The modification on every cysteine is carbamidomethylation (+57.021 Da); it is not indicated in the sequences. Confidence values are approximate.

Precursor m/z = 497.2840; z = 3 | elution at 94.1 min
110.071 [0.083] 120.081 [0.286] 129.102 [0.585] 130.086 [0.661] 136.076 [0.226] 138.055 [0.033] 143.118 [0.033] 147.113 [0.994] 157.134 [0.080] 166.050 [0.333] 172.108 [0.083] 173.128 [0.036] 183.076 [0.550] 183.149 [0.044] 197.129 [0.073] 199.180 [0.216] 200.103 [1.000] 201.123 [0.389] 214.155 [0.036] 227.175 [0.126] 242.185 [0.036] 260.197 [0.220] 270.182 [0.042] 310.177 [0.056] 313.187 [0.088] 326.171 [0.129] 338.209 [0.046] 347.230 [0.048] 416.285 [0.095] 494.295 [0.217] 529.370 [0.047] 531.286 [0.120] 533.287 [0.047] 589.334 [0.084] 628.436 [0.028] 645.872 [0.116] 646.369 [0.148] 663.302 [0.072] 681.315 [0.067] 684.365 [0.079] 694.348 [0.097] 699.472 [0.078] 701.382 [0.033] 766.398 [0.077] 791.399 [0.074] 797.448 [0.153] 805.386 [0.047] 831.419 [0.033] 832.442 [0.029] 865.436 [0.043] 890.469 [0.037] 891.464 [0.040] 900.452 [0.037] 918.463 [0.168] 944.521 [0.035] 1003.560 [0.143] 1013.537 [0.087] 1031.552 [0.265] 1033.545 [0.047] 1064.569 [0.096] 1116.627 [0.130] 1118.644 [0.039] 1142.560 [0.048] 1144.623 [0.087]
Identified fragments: 147.11 is y1, 260.20 is y2, 347.23 is y3, 494.30 is y4, 1064.57 is y9, 589.33 is y10++, 645.87 is y11++, 200.10 is b2, 313.19 is b3, 129.10 is y1-H2O, 130.09 is y1-NH3, 242.19 is y2-H2O, 701.38 is y12-NH3++, 183.08 is b2-NH3, 172.11 is a2, 173.13 is internal SI-CO, 199.18 is internal IL-CO, 201.12 is internal SI, 227.18 is internal IL, 120.08 is immonium F, 646.37 is y11++ M+1
ID: AQILAIRDDFSIK - 0.99
Formula: C67H112N18O20; Matched intensity: 63%; Bonds covered: 7 of 12; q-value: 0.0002; Organism: Helicobacter pylori; Measured neutral mass: 1488.830 Da; Order taken from the database: A1-Q2, A5-D9

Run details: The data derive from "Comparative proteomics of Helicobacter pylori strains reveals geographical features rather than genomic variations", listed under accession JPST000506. Bacterial cell lysates digested with trypsin, with phosphopeptide analysis; LC-MS/MS on Q Exactive and TripleTOF 5600 instruments. Sample conditions: organism: Helicobacter pylori. Protease for the digest: trypsin.